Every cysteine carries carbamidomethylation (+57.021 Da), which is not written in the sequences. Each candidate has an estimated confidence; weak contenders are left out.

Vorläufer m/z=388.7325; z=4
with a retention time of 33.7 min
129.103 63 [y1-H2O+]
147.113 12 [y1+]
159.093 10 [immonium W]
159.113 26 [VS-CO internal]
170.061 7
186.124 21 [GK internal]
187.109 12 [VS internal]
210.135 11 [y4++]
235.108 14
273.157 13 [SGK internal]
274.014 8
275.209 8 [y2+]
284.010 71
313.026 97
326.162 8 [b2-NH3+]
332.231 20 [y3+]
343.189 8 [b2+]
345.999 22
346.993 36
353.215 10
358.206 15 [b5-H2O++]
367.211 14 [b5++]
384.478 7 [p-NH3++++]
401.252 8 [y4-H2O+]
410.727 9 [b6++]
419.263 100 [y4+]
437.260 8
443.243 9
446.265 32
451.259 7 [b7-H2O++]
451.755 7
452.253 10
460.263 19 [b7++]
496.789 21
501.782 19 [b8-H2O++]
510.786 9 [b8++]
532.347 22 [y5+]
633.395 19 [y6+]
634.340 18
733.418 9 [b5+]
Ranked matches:
#1 WRYKVSVTLSGKK, 99%
Molecular formula: C72H118N20O18
Matched intensity: 56%
Cleavages seen: 9 of 12
Organism: Homo sapiens
Measured neutral mass: 1550.901 Da
Stretches of unproven order: W1-R2, Y3-V5

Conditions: The sample analysed here came from Homo sapiens. Digest: trypsin. Precursors were fragmented using HCD.